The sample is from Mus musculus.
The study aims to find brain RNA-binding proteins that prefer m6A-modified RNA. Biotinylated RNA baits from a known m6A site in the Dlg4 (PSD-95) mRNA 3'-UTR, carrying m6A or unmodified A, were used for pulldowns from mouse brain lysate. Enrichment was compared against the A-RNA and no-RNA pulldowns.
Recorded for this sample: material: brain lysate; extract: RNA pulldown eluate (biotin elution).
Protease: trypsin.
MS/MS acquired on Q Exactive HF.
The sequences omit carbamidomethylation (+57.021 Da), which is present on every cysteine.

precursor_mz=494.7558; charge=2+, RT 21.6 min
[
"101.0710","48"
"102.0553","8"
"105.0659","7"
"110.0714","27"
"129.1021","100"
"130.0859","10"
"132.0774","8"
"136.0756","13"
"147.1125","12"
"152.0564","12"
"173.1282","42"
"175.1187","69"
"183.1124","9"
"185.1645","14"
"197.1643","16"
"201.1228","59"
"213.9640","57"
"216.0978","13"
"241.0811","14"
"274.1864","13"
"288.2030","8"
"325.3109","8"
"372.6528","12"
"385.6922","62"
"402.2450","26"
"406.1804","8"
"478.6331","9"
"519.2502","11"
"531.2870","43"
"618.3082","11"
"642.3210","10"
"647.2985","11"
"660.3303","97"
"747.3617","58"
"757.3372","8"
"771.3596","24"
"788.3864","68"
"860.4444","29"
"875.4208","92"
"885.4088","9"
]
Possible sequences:
1. LSQEEQVR (0.99)
Modified residues: none | Monoisotopic mass: 987.4985 Da | Precursor mass error: -1.5 ppm | Explained intensity: 59% | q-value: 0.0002 | Protein match: PH and SEC7 domain-containing protein 1 (Psd, Q5DTT2) | Position in protein: 898-905 | Order taken from the database: none
Fragment assignments: imm Q 101.0710, imm E 102.0553, a2 173.1282, y1 175.1187, b2-18 183.1124, b2 201.1228, internal SQ 216.0978, y2 274.1864, y6-18^2 385.6922, y3 402.2450, y4 531.2870, y5-18 642.3210, y5 660.3303, y6-17 771.3596, y6 788.3864, y7 875.4208